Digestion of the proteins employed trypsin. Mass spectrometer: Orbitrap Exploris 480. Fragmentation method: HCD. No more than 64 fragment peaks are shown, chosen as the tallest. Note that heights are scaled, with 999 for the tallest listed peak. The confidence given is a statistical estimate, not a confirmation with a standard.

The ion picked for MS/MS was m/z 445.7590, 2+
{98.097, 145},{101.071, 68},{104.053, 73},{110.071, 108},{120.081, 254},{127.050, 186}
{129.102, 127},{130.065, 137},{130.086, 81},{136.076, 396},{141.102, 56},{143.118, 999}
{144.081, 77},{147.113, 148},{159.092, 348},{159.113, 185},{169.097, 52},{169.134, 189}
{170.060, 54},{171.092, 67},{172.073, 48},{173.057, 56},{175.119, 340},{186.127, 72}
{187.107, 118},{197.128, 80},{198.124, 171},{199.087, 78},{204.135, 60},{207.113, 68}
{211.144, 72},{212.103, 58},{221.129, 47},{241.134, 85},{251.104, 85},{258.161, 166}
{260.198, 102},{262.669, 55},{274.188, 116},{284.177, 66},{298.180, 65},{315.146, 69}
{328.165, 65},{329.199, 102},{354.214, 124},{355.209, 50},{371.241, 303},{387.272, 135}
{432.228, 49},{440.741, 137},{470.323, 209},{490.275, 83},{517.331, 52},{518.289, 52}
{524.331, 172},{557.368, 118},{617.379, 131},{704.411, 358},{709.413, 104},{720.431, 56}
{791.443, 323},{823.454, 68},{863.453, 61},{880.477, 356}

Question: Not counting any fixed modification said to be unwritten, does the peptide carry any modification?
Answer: Modifications to report: none.

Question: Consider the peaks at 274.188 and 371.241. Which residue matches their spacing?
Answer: Gap: 97.053 | Match: proline (P) | Residue mass: 97.053

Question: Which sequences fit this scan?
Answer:
1) VSSFVPVR (confidence 99%)

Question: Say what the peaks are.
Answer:
  175.119 y1
  274.188 y2
  371.241 y3
  617.379 y5
  704.411 y6
  791.443 y7
  187.107 b2
  354.214 y3-NH3
  169.097 b2-H2O
  159.113 a2
  120.081 immonium F

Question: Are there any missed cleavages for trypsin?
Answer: Missed cleavages: none.

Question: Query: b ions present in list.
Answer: b2.

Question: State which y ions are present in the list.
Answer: y1, y2, y3, y5, y6 and y7.

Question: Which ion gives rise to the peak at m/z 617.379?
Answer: Identity of m/z 617.379: y5 - the last 5 residues (FVPVR), charge 1+.